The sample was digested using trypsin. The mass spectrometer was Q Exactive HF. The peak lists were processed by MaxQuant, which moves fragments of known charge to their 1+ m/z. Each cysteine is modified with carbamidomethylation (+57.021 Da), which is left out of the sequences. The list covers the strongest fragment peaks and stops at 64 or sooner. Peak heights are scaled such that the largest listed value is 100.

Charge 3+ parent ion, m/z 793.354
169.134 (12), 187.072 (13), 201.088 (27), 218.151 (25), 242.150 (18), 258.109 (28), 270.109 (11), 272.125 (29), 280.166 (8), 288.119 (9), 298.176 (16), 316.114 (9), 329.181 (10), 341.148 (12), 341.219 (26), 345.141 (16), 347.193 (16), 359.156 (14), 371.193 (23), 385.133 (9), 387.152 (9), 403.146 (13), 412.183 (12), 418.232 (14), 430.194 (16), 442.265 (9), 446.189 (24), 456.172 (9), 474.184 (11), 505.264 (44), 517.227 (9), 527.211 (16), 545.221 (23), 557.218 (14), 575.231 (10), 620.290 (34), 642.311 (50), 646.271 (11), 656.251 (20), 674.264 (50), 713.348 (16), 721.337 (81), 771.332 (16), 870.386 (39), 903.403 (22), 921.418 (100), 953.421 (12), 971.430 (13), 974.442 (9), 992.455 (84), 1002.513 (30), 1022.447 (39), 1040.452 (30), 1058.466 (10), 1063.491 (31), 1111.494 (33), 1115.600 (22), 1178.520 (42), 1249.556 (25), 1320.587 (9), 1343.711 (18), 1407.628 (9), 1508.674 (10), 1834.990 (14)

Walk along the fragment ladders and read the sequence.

Precursor (3+) at m/z 793.354: neutral mass 2377.040 Da.

The y series goes from the C-terminus, and its starting value is water plus a proton (19.018):
y2 218.151: +199.133 = tentatively A + K, order unknown
y3 347.193: +129.042 = E
y4 418.232: +71.039 = A
y5 505.264: +87.032 = S
y6 620.290: +115.026 = D
y7 721.337: +101.047 = T
y9 921.418: +200.081 = tentatively A + E, order unknown
y10 992.455: +71.037 = A
y11 1063.491: +71.036 = A
y12 1178.520: +115.029 = D
y13 1249.556: +71.036 = A
y14 1320.587: +71.031 = A
y15 1407.628: +87.041 = S
y16 1508.674: +101.046 = T
Taking the last y ion from MH+ leaves 869.37 = residues not identified by this step

b series, read from the N-terminus, starting from a proton (1.007):
b 272.125: +271.118 = tentatively D + R, order unknown
b 359.156: +87.031 = S
b 430.194: +71.038 = A
b 545.221: +115.027 = D
b 674.264: +129.043 = E
b 870.386: +196.122 = tentatively P + V, order unknown
b 971.430: +101.044 = T
b 1058.466: +87.036 = S

That gives [gap 271.118]SADE[gap 196.122]TSAADAA[gap 200.081]TDSAE[gap 199.133]; these steps do not settle the rest.

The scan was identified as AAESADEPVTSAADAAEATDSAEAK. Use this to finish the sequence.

271.118: AAE, 271.117 by calculation
196.122: PV, 196.121 by calculation
200.081: EA, 200.080 by calculation
199.133: AK, 199.132 by calculation
Total: 2377.040 Da calculated, 2377.040 Da from the precursor.

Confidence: 99%
Interpreted peaks:
187.072	int(AD)
201.088	int(AE)
218.151	y2
258.109	int(AAD)
270.109	int(AES-18)
272.125	b3
280.166	int(PVT-18)
288.119	int(AES)
298.176	int(PVT)
316.114	int(ADE)
329.181	y3-18
341.148	b4-18
345.141	int(SAAD)
347.193	y3
359.156	b4
387.152	int(DAAE)
403.146	int(ESAD)
412.183	b5-18
418.232	y4
430.194	b5
505.264	y5
517.227	a6
527.211	b6-18
545.221	b6
620.290	y6
646.271	a7
656.251	b7-18
674.264	b7
721.337	y7
870.386	b9
903.403	y9-18
921.418	y9
953.421	b10-18
971.430	b10
974.442	y10-18
992.455	y10
1040.452	b11-18
1058.466	b11
1063.491	y11
1111.494	b12-18
1178.520	y12
1249.556	y13
1320.587	y14
1407.628	y15
1508.674	y16